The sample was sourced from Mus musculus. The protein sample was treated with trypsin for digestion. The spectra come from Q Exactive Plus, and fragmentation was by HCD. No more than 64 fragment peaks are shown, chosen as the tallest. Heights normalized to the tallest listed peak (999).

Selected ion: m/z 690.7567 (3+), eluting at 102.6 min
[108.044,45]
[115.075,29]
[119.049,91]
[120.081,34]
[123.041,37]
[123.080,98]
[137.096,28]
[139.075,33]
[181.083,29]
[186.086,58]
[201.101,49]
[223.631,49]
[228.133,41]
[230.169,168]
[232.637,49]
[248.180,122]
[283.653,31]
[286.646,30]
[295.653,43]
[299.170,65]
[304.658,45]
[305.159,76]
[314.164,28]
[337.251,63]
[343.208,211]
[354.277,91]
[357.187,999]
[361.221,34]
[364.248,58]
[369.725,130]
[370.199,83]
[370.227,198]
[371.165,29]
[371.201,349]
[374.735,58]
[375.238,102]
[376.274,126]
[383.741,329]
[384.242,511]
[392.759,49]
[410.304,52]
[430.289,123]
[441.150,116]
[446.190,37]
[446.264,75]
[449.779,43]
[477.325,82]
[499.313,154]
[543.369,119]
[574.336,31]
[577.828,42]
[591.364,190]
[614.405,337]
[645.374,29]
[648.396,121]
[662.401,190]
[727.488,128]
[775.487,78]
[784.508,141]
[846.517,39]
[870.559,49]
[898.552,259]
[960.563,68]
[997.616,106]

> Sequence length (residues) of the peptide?
Peptide length = 16 residues.

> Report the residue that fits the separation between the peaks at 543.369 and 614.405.
Peak-to-peak difference 71.036; matches alanine (A), residue mass 71.037.

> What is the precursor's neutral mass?
2069.248 Da, calculated as (m/z − 1.00728) × 3.

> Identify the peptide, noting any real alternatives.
{"[TMT6plex]-SLLALGNVINALANTK[TMT6plex]": "99%"}

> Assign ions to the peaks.
230.169 -> cleaved tag, 299.170 -> internal INA, 376.274 -> y1+, 430.289 -> b2+, 477.325 -> y2+, 543.369 -> b3+, 574.336 -> y3-NH3+, 591.364 -> y3+, 614.405 -> b4+, 645.374 -> y4-NH3+, 662.401 -> y4+, 727.488 -> b5+, 775.487 -> y5+, 784.508 -> b6+, 846.517 -> y6+, 870.559 -> a7+, 898.552 -> b7+, 960.563 -> y7+, 997.616 -> b8+

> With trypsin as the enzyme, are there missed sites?
It has none.

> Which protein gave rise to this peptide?
Kinesin-like protein KIF18A (Kif18a, Q91WD7), residues 284 to 299.

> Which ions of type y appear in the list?
y1, y2, y3, y4, y5, y6 and y7.